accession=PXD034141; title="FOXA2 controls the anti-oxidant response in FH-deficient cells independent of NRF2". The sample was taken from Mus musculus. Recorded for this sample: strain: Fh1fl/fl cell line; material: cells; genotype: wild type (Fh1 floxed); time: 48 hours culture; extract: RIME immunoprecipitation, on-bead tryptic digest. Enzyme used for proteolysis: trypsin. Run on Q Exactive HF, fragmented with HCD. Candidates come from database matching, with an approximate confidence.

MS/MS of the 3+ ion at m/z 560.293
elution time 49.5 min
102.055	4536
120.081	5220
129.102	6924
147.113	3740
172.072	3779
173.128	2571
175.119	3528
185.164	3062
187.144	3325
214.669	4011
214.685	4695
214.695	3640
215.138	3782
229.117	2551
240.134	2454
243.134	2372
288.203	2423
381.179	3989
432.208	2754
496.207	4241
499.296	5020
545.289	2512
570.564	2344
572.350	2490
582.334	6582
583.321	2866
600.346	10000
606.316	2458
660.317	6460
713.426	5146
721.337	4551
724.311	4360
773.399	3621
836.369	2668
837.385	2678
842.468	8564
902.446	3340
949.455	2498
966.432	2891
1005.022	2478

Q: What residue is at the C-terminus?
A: Residue: lysine (K).

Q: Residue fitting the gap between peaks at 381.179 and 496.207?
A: A gap of 115.028 fits aspartate (D), residue mass 115.027.

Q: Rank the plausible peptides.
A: RTLQTLEIDLDSM(ox)K [very high, 99%]

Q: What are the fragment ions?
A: 102.055: immonium E, 129.102: y1-H2O, 147.113: y1, 381.179: y3, 432.208: y4-CH4SO, 496.207: y4, 499.296: b4, 545.289: y5-CH4SO, 572.350: a5, 582.334: b5-H2O, 583.321: b5-NH3, 600.346: b5, 660.317: y6-CH4SO, 713.426: b6, 724.311: y6, 773.399: y7-CH4SO, 837.385: y7, 842.468: b7, 902.446: y8-CH4SO, 966.432: y8

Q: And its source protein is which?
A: Keratin, type I cytoskeletal 18 (Krt18, P05784), residues 294 to 307.

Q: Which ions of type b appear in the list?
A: b4, b5, b6 and b7.

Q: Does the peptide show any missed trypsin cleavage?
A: 1: after R1.

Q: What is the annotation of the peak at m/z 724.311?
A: At m/z 724.311: y6, corresponding to the last 6 residues (DLDSMK), charge 1+.